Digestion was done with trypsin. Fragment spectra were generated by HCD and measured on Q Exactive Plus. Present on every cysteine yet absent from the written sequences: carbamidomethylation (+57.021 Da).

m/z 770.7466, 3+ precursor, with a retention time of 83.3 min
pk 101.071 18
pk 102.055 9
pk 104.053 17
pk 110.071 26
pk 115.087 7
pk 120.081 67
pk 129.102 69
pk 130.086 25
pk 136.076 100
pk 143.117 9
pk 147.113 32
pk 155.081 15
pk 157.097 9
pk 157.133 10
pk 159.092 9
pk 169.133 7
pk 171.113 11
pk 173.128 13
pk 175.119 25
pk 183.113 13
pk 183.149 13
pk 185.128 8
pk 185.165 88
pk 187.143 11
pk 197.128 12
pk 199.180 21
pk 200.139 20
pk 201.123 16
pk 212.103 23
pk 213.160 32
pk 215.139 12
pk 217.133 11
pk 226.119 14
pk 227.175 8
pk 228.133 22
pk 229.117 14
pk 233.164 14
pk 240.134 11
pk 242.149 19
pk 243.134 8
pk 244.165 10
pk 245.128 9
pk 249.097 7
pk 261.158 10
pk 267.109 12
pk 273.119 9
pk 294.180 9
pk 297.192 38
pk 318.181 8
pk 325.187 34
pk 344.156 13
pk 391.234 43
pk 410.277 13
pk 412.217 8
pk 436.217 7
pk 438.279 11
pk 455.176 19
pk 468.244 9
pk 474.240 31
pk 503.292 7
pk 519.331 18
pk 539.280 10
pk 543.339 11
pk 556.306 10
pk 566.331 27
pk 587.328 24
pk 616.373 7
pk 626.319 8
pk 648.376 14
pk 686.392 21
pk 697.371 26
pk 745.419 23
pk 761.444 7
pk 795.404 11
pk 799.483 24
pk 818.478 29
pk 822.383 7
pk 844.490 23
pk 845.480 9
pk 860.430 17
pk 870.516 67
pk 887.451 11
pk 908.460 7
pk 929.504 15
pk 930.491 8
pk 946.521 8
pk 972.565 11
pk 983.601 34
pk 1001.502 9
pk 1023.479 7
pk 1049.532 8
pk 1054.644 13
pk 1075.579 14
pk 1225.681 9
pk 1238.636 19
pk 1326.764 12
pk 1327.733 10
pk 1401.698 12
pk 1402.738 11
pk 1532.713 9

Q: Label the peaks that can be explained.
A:
y_1: 147.113
y_2: 294.180
y_3: 391.234
y_4: 519.331
y_5: 648.376
y_6: 761.444
y_7: 818.478
y_8: 946.521
y_9: 1075.579
y_10: 1238.636
y_11: 1401.698
y_14 2+: 887.451
y_18 2+: 1049.532
b_2: 213.160
y_1-H2O: 129.102
y_1-NH3: 130.086
y_8-NH3: 929.504
y_13-NH3 2+: 822.383
a_2: 185.165
internal PGG: 212.103
internal GGI: 228.133
internal LPGG: 325.187
internal PGGILQ: 566.331
imm. Q: 101.071
imm. E: 102.055
imm. M: 104.053
imm. F: 120.081
imm. Y: 136.076

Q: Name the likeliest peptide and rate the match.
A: VLPGGILQMYYEQGLEKPFK, near certain, 99%

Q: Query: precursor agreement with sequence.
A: Theoretical m/z 770.7449; mass error +2.2 ppm.